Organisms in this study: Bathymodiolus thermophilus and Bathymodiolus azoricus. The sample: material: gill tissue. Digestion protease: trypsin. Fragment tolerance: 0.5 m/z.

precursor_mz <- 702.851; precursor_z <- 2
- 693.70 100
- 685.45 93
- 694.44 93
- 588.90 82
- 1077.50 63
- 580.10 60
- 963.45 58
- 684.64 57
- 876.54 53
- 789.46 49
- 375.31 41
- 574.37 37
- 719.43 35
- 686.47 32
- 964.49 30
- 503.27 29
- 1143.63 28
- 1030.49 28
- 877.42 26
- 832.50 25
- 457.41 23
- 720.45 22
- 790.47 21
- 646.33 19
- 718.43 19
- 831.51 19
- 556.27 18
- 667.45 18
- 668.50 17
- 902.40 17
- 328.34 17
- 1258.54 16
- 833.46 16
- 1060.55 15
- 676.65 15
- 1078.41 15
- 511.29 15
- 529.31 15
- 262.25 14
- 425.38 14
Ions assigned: y2 +DK 262.25; y3 +I 375.31; y4 +Q 503.27; y5 +A 574.37; y7 +SQ 789.46; y8 +S 876.54; y9 +S 963.45; y10 +N 1077.50; y11++ +V 588.90; y12++ +D 646.33; b3 +IDV 328.34; b5 +NS 529.31; b8 +SSQ 831.51; b9 +A 902.40; b10 +Q 1030.49; b11 +I 1143.63; b12 +D 1258.54; y5-H2O 556.27; y10-NH3 1060.55; b4-NH3 425.38; b5-H2O 511.29; y6-NH3 or b7-H2O 685.45; p-H2O++ 693.70; y7 isotope 790.47; y8 isotope 877.42; y9 isotope 964.49; y10 isotope 1078.41
ID: IDVNSSSQAQIDK
Match probability: 99%
Intensity explained: 68% | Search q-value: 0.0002 | Precursor neutral mass: 1403.687 Da